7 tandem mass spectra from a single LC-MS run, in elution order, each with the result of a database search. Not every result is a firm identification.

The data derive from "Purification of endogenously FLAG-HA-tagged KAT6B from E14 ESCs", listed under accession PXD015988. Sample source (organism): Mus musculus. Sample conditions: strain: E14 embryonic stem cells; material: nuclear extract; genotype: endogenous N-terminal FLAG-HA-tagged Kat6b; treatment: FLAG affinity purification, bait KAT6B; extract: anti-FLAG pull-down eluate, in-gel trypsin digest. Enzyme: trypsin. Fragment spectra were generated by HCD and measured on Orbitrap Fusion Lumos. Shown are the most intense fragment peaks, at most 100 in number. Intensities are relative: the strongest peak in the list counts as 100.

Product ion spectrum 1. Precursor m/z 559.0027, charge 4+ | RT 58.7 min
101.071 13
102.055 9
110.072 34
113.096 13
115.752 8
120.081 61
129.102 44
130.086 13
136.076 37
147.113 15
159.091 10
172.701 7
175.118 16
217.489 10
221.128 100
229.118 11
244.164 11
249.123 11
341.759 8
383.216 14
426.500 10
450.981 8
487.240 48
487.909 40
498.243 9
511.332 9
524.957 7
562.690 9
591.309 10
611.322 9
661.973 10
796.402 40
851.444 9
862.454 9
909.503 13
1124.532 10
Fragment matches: [(101.071, "imm(Q)"), (110.072, "imm(H)"), (120.081, "imm(F)"), (175.118, "y1"), (221.128, "a2"), (229.118, "int(LD)"), (249.123, "b2"), (383.216, "y3"), (498.243, "y4"), (611.322, "y5"), (661.973, "y18³⁺"), (796.402, "y7"), (909.503, "y8")]
Call: TFDSAHAQM(ox)C(cam)SAIGQLDHAR selected as M+1
ID confidence: very likely, 90%
Chemical formula: C91H142N30O32S2
Backbone bonds with an ion: 7 of 19
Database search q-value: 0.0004
Observed mass: 2231.982 Da (M+1 peak)

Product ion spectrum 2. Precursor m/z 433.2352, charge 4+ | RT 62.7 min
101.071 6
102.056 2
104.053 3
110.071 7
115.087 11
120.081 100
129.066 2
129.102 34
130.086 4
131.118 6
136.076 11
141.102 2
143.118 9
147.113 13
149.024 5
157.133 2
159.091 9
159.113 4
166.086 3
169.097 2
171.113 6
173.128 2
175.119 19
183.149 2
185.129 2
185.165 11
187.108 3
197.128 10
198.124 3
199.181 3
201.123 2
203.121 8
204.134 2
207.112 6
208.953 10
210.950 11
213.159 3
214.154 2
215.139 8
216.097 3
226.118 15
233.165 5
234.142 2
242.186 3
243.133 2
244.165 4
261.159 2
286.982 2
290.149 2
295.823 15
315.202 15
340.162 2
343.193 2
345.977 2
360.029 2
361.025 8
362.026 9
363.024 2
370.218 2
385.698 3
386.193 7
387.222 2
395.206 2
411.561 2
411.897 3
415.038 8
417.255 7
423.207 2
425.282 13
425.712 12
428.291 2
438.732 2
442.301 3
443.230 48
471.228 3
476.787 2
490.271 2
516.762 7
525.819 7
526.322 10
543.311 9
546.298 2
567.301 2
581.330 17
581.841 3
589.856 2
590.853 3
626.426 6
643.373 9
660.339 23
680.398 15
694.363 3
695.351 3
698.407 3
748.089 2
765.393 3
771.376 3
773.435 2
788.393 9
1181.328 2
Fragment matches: [(101.071, "imm(Q)"), (102.056, "imm(E)"), (104.053, "imm(M)"), (129.102, "b2²⁺"), (130.086, "b3³⁺"), (147.113, "y1"), (187.108, "y2-NH3"), (204.134, "y2"), (387.222, "b7²⁺"), (443.230, "y8²⁺"), (543.311, "b10²⁺"), (660.339, "b6"), (773.435, "b7")]
Call: KKMSNALAIQVDPEGK selected as M+1
ID confidence: very likely, 85%
Other contenders: KKMSNALAIQ(deam)VDPEGK, long shot, 5%
The extra dalton could be deamidation or an isotope peak.
Chemical formula: C74H129N21O24S
Backbone bonds with an ion: 8 of 15
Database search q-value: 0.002
Observed mass: 1728.912 Da (M+1 peak)

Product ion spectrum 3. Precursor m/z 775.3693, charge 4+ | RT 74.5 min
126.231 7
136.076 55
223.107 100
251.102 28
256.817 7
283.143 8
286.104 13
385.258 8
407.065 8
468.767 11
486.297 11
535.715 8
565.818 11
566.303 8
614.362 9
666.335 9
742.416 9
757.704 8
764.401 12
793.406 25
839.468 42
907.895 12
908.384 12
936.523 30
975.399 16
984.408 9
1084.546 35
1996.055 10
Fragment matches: [(136.076, "imm(Y)"), (223.107, "a2"), (251.102, "b2"), (385.258, "y3"), (468.767, "y8²⁺"), (486.297, "y4"), (565.818, "y10²⁺"), (614.362, "y5"), (742.416, "y6"), (839.468, "y7"), (936.523, "y8"), (975.399, "b16-H2O²⁺"), (984.408, "b16²⁺")]
Call: SYSGIEYHLYHYDHDSPPPPQQTPLR selected as M+1
ID confidence: very likely, 90%
Chemical formula: C141H197N37O43
Backbone bonds with an ion: 8 of 25
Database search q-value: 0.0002
Observed mass: 3097.448 Da (M+1 peak)

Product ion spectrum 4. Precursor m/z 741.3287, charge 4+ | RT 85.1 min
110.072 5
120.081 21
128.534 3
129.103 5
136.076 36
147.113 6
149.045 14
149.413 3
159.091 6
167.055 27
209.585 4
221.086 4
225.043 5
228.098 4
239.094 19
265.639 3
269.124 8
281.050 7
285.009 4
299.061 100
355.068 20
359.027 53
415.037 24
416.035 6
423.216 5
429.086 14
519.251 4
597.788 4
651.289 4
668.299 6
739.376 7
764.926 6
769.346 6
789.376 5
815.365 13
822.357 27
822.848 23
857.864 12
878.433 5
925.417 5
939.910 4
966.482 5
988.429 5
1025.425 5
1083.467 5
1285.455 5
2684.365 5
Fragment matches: [(110.072, "imm(H)"), (120.081, "imm(F)"), (129.103, "y1-H2O"), (136.076, "imm(Y)"), (147.113, "y1"), (159.091, "imm(W)"), (269.124, "int(PGN)"), (423.216, "y3"), (668.299, "b6"), (769.346, "b14²⁺"), (815.365, "b7"), (822.357, "y13²⁺"), (857.864, "y14²⁺"), (1083.467, "b10")]
Call: NVHTTDFPGNYAGYDDAWDQNRFEK selected as M+2
ID confidence: likely, 65%
Other contenders: NVHTTDFPGNYAGYDDAWDQN(deam)RFEK selected as M+1, long shot, 20%; NVHTTDFPGNYAGYDDAWDQ(deam)NRFEK selected as M+1, long shot, 5%
The extra dalton could be deamidation or an isotope peak.
Observed mass: 2961.286 Da (M+2 peak)

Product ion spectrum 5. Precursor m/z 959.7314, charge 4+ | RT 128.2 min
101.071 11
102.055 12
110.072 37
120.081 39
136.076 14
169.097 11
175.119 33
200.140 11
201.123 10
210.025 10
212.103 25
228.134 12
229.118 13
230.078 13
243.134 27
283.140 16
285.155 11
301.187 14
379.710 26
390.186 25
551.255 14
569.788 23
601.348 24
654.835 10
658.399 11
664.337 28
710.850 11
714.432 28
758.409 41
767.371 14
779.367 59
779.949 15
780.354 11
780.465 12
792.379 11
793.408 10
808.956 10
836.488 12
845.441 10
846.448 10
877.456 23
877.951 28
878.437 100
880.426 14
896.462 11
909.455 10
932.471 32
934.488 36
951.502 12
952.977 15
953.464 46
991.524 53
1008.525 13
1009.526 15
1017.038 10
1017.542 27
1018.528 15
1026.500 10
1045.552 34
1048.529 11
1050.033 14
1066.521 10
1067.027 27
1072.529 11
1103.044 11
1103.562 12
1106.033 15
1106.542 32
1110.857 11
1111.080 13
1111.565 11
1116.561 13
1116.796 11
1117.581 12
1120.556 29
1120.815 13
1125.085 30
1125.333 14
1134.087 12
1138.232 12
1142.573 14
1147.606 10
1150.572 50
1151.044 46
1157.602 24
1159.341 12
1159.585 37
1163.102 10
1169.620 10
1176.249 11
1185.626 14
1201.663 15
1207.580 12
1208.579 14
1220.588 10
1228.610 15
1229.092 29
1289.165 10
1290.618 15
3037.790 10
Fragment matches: [(101.071, "imm(Q)"), (102.055, "imm(E)"), (110.072, "imm(H)"), (120.081, "imm(F)"), (175.119, "y1"), (283.140, "int(PAN)"), (285.155, "int(NLG)"), (569.788, "b9²⁺"), (654.835, "b11²⁺"), (767.371, "y20³⁺"), (836.488, "y6"), (878.437, "b7-H2O"), (896.462, "b7"), (934.488, "y7-NH3"), (951.502, "y7"), (952.977, "y16²⁺"), (1009.526, "y17²⁺"), (1018.528, "y27³⁺"), (1066.521, "y18²⁺"), (1103.044, "b20-H2O²⁺"), (1103.562, "b20-NH3²⁺"), (1120.556, "b9-H2O"), (1150.572, "y20²⁺")]
Call: FQEHLQLQNLGIN(deam)PANIGFSTLTMESDKFIC(cam)IR
ID confidence: long shot, 35%
Other contenders: FQEHLQLQNLGINPANIGFSTLTMESDKFIC(cam)IR selected as M+1, long shot, 25%; FQEHLQLQNLGINPAN(deam)IGFSTLTMESDKFIC(cam)IR, long shot, 5%
Observed mass: 3834.896 Da

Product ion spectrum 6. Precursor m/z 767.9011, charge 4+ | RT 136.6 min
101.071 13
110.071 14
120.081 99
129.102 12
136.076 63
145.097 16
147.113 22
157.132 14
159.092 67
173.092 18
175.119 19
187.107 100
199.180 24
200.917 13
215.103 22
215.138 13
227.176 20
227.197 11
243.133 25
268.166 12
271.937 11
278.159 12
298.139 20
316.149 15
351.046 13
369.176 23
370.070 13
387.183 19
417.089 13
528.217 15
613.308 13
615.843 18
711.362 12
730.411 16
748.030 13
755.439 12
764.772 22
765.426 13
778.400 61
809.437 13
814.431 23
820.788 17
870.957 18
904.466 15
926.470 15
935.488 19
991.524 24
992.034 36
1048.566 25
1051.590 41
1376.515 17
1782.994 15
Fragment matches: [(101.071, "imm(Q)"), (110.071, "imm(H)"), (120.081, "imm(F)"), (129.102, "y1-H2O"), (136.076, "imm(Y)"), (145.097, "int(TA-CO)"), (147.113, "y1"), (159.092, "imm(W)"), (173.092, "int(TA)"), (187.107, "a2"), (199.180, "int(LL-CO)"), (215.103, "b2"), (215.138, "int(IE-CO)"), (227.176, "int(LL)"), (243.133, "int(IE)"), (298.139, "b3-H2O"), (316.149, "b3"), (369.176, "b4-H2O"), (387.183, "b4"), (755.439, "y7"), (814.431, "y14²⁺"), (870.957, "y15²⁺"), (926.470, "y16-H2O²⁺"), (935.488, "y16²⁺"), (992.034, "y17²⁺"), (1048.566, "y18²⁺")]
Call: DVTAIESAWLLELAPHFYQ(deam)QGTHLSLK
ID confidence: long shot, 25%
Other contenders: DVTAIESAWLLELAPHFYQQ(deam)GTHLSLK, long shot, 25%; DVTAIESAWLLELAPHFYQQGTHLSLK selected as M+1, long shot, 20%
Observed mass: 3067.575 Da

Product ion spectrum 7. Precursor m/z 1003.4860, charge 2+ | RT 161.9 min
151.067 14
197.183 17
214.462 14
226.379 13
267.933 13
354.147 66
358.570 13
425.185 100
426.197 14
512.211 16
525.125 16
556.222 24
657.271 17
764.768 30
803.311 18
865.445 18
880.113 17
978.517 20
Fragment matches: [(354.147, "b3"), (425.185, "b4"), (556.222, "b5"), (657.271, "b6"), (865.445, "y7"), (978.517, "y8")]
Call: C(pyrocam)PLAMTEELLQDLAQYK
ID confidence: toss-up, 40%
Observed mass: 2004.957 Da